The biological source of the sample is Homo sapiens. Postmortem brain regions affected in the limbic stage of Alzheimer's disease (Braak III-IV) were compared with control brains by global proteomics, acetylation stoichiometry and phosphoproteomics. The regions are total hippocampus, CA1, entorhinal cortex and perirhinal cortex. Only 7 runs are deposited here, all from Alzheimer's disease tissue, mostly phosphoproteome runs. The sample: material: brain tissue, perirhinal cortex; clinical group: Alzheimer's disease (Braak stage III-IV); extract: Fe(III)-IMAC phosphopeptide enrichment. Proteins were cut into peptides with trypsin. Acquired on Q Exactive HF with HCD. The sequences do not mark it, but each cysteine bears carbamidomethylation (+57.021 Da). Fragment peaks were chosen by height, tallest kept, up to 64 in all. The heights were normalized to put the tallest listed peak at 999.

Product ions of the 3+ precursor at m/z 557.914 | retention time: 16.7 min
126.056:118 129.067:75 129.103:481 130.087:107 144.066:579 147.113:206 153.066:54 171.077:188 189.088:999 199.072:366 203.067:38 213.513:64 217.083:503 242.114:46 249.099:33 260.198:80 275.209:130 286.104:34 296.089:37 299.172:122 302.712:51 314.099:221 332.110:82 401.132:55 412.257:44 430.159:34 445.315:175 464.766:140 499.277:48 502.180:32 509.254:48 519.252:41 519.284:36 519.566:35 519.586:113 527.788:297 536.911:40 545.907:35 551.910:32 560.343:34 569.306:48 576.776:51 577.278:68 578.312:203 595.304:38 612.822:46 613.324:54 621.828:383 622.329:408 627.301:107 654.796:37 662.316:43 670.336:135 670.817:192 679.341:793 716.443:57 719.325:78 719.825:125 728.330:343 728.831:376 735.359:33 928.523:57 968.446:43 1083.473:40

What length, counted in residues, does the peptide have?
Length: 15 residues.

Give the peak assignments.
147.113: y1 +K
275.209: y2 +K
445.315: y4 +GI
560.343: y5 +D
716.443: y6 +R
928.523: y8 +PD
464.766: y8 2+
576.776: y10 2+ +GS(ph)
627.301: y11 2+ +T
670.817: y12 2+ +S
728.330: y13 2+ +D
217.083: b2 +DT
332.110: b3 +D
129.103: y1-H2O
130.087: y1-NH3
499.277: y9-H3PO4 2+
527.788: y10-H3PO4 2+
578.312: y11-H3PO4 2+
621.828: y12-H3PO4 2+
679.341: y13-H3PO4 2+
719.325: y13-H2O 2+
199.072: b2-H2O
314.099: b3-H2O
401.132: b4-H2O
502.180: b5-H2O
189.088: a2
551.910: prec-H2O 3+
203.067: int DS
577.278: y10 2+ M+1
622.329: y12-H3PO4 2+ M+1
719.825: y13-H2O 2+ M+1
728.831: y13 2+ M+1

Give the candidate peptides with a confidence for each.
DTDSTGS(ph)PDRDGIKK [very strong, 99%]

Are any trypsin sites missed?
2 (after R10 and K14).

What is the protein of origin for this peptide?
Isoform 4 of SH3-containing GRB2-like protein 3-interacting protein 1 (SGIP1, Q9BQI5-4), residues 21 to 35 (shared; other genes: 1).